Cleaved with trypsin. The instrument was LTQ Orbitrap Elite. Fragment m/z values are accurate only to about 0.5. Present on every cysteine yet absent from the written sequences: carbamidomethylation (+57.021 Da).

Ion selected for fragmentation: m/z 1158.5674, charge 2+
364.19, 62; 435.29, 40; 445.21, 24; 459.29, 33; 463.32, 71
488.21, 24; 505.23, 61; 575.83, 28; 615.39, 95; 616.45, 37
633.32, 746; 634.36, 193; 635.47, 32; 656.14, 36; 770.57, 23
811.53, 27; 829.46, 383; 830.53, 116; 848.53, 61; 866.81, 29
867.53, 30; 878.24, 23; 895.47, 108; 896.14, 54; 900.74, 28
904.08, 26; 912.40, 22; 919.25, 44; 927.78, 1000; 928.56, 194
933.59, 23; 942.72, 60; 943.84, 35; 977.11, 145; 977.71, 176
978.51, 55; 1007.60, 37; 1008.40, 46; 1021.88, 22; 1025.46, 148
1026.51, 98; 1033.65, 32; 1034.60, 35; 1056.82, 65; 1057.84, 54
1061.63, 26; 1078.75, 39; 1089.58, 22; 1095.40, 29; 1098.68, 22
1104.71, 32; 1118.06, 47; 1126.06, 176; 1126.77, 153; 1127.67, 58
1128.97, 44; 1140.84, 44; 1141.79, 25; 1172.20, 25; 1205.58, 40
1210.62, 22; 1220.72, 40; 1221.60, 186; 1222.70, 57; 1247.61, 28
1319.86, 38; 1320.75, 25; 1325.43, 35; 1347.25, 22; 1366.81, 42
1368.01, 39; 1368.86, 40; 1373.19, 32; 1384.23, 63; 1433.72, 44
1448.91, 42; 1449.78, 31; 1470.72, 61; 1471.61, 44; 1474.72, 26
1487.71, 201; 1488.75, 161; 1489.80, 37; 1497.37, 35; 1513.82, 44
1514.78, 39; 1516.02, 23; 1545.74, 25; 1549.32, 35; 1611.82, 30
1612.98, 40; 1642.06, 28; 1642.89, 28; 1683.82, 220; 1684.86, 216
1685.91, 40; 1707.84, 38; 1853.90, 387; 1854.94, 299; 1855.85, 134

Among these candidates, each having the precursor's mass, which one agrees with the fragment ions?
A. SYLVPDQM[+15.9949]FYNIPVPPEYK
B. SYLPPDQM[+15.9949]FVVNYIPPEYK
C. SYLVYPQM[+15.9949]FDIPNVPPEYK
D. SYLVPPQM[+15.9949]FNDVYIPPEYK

The answer is A. How many b and y ions does each candidate match? 15 for A, 11 for B, 12 for C and 11 for D.

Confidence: 0.99
What each peak is:
364.19,b3
435.29,a4
445.21,b4-H2O
463.32,b4
615.39,y5-H2O
616.45,y5-H2O isotope
633.32,y5
634.36,y5 isotope
811.53,y7-H2O
829.46,y7
830.53,y7 isotope
927.78,y15++
977.11,y16++
1366.81,y11
1470.72,b12-NH3
1471.61,b12-NH3 isotope
1487.71,b12
1488.75,b12 isotope
1513.82,y12
1514.78,y12 isotope
1683.82,b14
1684.86,b14 isotope
1853.90,y15
1854.94,y15 isotope